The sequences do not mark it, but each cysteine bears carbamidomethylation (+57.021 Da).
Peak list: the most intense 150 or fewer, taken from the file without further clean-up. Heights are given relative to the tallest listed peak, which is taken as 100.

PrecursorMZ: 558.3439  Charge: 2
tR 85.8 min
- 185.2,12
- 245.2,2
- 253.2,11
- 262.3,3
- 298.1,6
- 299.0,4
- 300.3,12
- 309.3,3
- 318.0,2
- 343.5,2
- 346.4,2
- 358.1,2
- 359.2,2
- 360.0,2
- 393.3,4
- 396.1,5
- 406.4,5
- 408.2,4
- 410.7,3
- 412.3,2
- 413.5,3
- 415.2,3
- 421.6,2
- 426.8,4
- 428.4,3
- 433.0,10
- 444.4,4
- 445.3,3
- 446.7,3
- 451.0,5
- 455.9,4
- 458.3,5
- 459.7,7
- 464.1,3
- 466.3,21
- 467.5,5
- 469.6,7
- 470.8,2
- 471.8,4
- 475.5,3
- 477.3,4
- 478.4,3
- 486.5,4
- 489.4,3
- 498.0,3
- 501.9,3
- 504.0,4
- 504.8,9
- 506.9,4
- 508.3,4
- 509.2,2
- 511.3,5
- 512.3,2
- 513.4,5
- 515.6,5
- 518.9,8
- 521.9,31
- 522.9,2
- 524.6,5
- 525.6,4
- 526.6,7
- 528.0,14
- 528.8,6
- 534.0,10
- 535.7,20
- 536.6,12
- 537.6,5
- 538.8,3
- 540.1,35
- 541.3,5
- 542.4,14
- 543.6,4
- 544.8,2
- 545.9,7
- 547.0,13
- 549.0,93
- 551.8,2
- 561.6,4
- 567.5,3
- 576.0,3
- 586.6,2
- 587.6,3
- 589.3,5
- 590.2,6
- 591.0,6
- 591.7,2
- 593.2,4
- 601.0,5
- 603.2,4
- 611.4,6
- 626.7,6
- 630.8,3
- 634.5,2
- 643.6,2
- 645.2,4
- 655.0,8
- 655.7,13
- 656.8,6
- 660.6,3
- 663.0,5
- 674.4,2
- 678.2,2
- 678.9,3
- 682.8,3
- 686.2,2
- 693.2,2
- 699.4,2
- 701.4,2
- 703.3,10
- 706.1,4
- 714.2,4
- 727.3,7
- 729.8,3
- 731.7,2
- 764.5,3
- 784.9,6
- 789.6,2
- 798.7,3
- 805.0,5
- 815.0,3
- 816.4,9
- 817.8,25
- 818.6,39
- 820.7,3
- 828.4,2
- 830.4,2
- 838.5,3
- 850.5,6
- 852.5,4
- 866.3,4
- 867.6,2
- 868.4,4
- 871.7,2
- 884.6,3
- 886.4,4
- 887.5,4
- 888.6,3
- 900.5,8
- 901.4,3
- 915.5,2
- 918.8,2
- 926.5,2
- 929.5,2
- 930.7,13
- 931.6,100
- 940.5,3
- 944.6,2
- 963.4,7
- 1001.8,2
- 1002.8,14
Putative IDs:
1) IAIYELLFK[Label:13C(6)] [0.99]
Mods: a heavy SILAC label on K9; Mass error: -0.1 ppm; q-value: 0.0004
Peaks accounted for:
mz,ion
300.3,y2
655.7,y5
818.6,y6
931.6,y7
466.3,y7^2
1002.8,y8
185.2,b2
703.3,b6
816.4,b7
549.0,p-H2O^2
656.8,y5 13C

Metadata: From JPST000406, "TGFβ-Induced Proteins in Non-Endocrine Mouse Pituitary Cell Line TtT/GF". Species: Mus musculus. Sample conditions: strain: TtT/GF; material: cultured cells; silac mix: vehicle (light) and TGFβ (heavy); fraction: fraction 9. Digestion of the proteins employed trypsin. Measurements were performed with LTQ Orbitrap as the instrument. Fragment tolerance: 0.5 m/z.